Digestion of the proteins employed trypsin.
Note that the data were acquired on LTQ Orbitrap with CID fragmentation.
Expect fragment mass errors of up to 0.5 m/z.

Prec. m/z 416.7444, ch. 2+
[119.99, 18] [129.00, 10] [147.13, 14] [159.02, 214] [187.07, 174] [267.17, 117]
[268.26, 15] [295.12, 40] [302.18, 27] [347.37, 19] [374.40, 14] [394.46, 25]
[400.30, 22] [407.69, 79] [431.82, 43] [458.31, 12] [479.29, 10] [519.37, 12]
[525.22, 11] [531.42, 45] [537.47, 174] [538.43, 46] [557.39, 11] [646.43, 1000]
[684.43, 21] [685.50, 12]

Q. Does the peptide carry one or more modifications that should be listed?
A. None.

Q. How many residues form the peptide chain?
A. 8 residues in total.

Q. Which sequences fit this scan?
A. SVDLATVK - 0.95

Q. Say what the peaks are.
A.
646.43  y6
159.02  a2
187.07  b2
407.69  precursor-H2O^2
531.42  y5
302.18  b3
400.30  y4-H2O
147.13  y1

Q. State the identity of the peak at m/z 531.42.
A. The m/z 531.42 peak is y5, meaning the last 5 residues (LATVK), charge 1+.